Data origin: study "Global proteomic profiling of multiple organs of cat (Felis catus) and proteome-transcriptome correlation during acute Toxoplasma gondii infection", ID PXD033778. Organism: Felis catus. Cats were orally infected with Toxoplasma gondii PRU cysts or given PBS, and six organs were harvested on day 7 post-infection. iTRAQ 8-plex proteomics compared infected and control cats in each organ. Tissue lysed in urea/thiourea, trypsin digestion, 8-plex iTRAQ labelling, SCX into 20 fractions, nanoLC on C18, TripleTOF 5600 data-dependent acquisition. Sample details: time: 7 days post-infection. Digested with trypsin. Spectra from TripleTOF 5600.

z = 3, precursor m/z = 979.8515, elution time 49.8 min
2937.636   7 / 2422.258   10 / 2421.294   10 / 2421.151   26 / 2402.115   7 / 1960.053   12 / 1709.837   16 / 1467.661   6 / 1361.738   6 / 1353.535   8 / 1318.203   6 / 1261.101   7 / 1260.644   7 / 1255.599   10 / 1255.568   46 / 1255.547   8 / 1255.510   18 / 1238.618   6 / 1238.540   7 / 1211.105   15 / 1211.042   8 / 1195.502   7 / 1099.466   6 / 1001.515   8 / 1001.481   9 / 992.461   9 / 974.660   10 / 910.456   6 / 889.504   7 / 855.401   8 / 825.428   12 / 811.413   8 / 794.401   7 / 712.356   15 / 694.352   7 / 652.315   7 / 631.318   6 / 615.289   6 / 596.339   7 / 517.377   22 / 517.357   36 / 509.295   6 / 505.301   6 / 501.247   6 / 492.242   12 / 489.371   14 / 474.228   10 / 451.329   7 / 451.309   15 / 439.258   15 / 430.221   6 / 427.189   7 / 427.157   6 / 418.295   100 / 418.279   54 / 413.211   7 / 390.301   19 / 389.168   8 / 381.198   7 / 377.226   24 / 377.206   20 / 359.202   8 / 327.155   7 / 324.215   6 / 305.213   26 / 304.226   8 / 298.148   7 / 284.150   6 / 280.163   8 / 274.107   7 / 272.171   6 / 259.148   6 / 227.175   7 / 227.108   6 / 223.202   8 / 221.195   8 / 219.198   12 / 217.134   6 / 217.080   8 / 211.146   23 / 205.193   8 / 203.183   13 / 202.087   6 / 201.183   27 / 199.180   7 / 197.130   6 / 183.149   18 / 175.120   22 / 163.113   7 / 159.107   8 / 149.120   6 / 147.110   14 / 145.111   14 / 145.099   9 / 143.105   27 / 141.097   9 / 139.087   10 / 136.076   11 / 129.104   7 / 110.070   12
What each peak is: 175.120 = y(1) +R, 492.242 = y(4) +DTT, 811.413 = y(6) +YR, 1255.568 = y(11), 1709.837 = y(15), 2421.151 = y(22), 1211.105 = y(22)^2, 1260.644 = y(23)^2 +V, 418.295 = b(1) +[iTRAQ8plex]-L, 517.357 = b(2) +V, 359.202 = y(3)-H2O, 474.228 = y(4)-H2O, 631.318 = y(5)-NH3, 1238.540 = y(11)-NH3, 390.301 = a(1), 489.371 = a(2), 439.258 = internal PLLD, 136.076 = imm. Y, 305.213 = whole tag
Peptide: [iTRAQ8plex]-LVPLLDTGDIIIDGGNSEYRDTTR (fairly confident, 90%)
Monoisotopic mass: 2936.5398 Da
Share of listed intensity explained: 33%
Bonds covered: 7 of 23
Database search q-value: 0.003
Source protein: 6-phosphogluconate dehydrogenase, decarboxylating (PGD, A0ABI8A0Y7)
Position in protein: 88-111
Protein's organism: Felis catus
Measured neutral mass: 2936.533 Da